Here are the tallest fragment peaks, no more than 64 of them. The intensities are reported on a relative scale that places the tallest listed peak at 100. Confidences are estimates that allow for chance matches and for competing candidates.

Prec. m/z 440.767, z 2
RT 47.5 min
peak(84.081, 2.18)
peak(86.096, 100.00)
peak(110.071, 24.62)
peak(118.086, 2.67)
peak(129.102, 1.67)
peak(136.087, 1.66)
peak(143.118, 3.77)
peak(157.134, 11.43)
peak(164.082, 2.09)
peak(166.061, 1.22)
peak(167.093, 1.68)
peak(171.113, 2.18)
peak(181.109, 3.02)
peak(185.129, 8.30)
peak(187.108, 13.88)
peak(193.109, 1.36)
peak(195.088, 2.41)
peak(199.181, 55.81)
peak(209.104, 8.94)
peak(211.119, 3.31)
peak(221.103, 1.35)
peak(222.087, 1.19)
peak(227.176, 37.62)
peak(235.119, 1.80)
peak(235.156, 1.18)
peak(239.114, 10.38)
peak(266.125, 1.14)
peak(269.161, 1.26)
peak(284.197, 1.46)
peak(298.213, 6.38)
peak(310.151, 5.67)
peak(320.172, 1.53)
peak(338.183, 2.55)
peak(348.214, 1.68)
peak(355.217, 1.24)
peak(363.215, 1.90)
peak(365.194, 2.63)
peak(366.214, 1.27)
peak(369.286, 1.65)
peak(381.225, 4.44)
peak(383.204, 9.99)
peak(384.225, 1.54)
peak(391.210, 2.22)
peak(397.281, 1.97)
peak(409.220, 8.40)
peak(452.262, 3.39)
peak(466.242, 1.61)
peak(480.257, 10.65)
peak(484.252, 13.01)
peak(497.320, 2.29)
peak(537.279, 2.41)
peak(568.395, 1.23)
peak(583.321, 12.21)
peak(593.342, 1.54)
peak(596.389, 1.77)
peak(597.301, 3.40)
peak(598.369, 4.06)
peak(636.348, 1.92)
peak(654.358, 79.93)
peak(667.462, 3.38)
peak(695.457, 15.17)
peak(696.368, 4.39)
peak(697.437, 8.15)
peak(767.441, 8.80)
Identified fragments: y1 at 118.09, y4 at 383.20, y5 at 484.25, y6 at 583.32, y7 at 654.36, y8 at 767.44, y8++ at 384.23, b2 at 227.18, b3 at 298.21, b4 at 397.28, y4-H2O at 365.19, y5-H2O at 466.24, y7-H2O at 636.35, a2 at 199.18, a4 at 369.29, int AV-CO at 143.12, int AV at 171.11, int HA-CO at 181.11, int HA at 209.10, int TH-CO at 211.12, int TH-H2O at 221.10, int TH at 239.11, int HAG at 266.13, int THA at 310.15, int VTH-H2O at 320.17, int VTH at 338.18, int AVTH at 409.22, imm. L/I at 86.10, imm. H at 110.07
Hits:
- LLAVTHAGV	secure
PTMs: none; Chemical formula: C40H69N11O11; Explained intensity: 76%; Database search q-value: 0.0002; From protein: Nuclear pore complex protein Nup155 (NUP155, O75694); Location: 358-366; Taxon: Homo sapiens; Order taken from the database: H6-G8
Apparently also in the isolation window: ALVGSSPHL, charge 2, m/z 440.75; its peaks: b2 at 185.13, y2 at 269.16, b3 at 284.20, y3 at 366.21, y6 at 597.30, y7 at 696.37

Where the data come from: Sample: Homo sapiens. The study characterises the HLA class I immunopeptidome of an Ewing sarcoma cell line expressing HLA-A*02:01 to find presented epitopes of the tumour-associated antigen LOXHD1. Cells were analysed before and after interferon gamma exposure, and the eluted peptides were fractionated into pools before LC-MS. Recorded for this sample: run type: fraction series; strain: SK-N-MC expressing HLA-A*02:01; material: cells; health: Ewing sarcoma; treatment: interferon gamma; dose: 100 IU/mL; time: 24 h; extract: HLA class I peptides (bb7.2 immunoprecipitation); fraction: 6. Keep in mind that nobody digested this sample with a protease before measuring it. Data were collected with HCD fragmentation on Orbitrap Fusion.